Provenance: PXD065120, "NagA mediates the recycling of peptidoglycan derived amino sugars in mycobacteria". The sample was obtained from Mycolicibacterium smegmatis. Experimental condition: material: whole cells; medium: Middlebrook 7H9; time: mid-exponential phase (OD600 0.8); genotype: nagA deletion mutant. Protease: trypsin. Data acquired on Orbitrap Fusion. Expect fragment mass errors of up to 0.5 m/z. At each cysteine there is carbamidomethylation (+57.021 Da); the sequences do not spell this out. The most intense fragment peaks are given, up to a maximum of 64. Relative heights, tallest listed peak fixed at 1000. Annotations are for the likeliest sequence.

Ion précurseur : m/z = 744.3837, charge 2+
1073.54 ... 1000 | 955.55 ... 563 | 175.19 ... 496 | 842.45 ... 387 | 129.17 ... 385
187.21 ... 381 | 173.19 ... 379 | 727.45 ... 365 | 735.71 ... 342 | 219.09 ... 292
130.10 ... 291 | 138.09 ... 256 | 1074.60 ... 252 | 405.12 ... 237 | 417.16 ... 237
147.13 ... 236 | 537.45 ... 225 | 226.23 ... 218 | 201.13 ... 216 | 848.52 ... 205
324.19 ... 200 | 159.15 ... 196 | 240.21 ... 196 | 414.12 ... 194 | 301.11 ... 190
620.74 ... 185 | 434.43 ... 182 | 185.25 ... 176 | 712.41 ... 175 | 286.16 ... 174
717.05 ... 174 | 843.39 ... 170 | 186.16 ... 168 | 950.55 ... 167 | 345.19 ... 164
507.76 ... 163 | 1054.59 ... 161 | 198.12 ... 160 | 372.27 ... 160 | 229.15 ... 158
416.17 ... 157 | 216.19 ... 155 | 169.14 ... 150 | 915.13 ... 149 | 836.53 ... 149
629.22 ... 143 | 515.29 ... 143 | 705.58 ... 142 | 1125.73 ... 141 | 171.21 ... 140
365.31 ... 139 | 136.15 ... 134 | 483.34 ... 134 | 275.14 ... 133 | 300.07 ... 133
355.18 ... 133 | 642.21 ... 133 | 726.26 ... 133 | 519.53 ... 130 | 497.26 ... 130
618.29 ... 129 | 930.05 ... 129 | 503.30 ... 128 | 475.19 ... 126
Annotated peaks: 175.19 = y1 +R | 727.45 = y7 | 842.45 = y8 +D | 955.55 = y9 +I | 1054.59 = y10 +V | 1125.73 = y11 +A | 216.19 = b2 +QS | 434.43 = b4 +FA | 229.15 = y2-NH3 | 365.31 = y3-H2O | 198.12 = b2-H2O | 345.19 = b3-H2O | 416.17 = b4-H2O | 417.16 = b4-NH3 | 515.29 = b5-H2O | 735.71 = precursor-H2O^2 | 843.39 = y8+i
Peptide call: QSFAVIDATTAHAR
ID confidence: secure, 99%
Lower-ranked matches: none
Modifications: none
Elemental formula: C64H102N20O21
Calculated mass: 1486.7528 Da
Precursor error: +0.0 ppm
Intensity explained: 30%
Source protein: Probable hercynylcysteine sulfoxide lyase (egtE, A0R5M7)
Location: 27-40
Organism: Mycolicibacterium smegmatis
Residues the ladder does not order: Q1-S2, A8-A13